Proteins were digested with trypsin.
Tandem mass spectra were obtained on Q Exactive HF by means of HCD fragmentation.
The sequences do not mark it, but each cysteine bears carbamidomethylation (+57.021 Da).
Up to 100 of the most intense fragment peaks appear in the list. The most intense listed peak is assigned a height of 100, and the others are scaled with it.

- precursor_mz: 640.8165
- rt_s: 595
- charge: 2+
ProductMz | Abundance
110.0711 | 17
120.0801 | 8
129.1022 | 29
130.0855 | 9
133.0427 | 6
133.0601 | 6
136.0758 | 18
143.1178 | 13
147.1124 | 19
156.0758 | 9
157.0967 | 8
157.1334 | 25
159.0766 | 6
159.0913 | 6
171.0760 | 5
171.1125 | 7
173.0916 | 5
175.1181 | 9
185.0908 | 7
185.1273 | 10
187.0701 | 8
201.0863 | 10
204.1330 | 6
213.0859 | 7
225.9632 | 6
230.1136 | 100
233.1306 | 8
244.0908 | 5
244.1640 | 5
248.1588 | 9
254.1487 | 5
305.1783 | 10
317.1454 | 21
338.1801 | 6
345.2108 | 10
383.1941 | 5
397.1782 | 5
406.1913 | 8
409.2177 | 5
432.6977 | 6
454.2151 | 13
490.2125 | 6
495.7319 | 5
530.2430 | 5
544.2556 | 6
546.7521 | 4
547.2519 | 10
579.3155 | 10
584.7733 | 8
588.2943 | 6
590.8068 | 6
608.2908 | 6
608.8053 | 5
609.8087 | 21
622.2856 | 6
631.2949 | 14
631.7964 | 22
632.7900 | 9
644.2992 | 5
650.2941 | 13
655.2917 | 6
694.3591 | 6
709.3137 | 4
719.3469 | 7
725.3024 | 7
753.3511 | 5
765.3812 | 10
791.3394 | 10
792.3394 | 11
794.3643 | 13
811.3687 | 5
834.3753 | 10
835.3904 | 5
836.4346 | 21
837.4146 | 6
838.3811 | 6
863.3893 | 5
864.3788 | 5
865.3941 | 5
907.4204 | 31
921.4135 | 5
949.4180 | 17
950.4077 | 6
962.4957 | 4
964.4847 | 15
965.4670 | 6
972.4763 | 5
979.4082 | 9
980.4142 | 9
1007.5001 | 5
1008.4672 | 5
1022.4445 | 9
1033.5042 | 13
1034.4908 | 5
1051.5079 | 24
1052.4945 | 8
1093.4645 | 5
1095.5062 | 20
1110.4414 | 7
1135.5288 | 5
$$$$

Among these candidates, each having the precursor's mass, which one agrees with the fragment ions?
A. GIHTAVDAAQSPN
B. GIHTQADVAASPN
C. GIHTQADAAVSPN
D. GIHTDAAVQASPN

Best fit: A
b and y ions matched to peaks: 12 for A, 7 for B, 8 for C and 9 for D.

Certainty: 0.99
Annotated peaks: y2 230.1136 | b11 1051.5079 | y3 317.1454 | b9 836.4346 | H immonium 110.0711 | b10 964.4847 | b11-H2O 1033.5042 | a2 143.1178 | b8 765.3812 | y11-NH3^2 547.2519 | b6 579.3155 | b2 171.1125 | y2-NH3 213.0859 | y1 133.0601 | b7 694.3591 | b11-NH3 1034.4908 | b4 409.2177 | b8^2 383.1941 | y11-H2O^2 546.7521